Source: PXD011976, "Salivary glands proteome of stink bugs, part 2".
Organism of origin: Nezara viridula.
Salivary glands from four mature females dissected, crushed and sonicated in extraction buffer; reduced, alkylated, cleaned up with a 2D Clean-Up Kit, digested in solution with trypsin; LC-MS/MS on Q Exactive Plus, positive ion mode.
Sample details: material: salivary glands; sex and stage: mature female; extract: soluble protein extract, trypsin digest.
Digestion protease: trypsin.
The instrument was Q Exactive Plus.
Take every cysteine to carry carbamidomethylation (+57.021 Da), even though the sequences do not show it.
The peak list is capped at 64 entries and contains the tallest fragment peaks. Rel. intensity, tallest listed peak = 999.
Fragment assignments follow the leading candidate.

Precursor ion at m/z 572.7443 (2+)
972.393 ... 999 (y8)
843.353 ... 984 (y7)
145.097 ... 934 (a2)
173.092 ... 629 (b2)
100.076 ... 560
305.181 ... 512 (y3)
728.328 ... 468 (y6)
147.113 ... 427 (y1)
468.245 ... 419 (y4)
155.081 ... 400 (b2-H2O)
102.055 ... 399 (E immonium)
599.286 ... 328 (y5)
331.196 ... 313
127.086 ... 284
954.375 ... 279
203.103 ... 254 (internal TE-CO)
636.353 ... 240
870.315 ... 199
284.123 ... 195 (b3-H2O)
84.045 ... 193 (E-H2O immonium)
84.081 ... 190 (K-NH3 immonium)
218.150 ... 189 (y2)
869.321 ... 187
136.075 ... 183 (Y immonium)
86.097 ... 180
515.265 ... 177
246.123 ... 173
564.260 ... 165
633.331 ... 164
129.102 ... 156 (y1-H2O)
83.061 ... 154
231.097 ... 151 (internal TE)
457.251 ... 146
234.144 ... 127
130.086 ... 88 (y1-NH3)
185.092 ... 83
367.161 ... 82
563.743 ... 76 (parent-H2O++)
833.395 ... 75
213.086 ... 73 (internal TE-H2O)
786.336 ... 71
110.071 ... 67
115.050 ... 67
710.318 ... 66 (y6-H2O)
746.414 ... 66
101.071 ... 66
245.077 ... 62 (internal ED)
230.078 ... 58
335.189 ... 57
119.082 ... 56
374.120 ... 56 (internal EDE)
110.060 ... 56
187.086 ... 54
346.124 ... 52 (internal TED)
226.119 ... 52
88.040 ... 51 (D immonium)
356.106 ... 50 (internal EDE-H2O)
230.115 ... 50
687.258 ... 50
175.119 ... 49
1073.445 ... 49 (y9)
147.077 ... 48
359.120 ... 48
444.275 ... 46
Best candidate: ATEDEMYSAK (99%)
Chemical formula: C47H73N11O20S
Matched intensity: 65%
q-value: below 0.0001
Source protein: NADH dehydrogenase [ubiquinone] 1 beta subcomplex subunit 7 (NEZAVI_LOCUS5920, A0A9P0H5B6)
Position in protein: 43-52
Organism: Nezara viridula
Precursor neutral mass: 1143.474 Da
Order taken from the database: none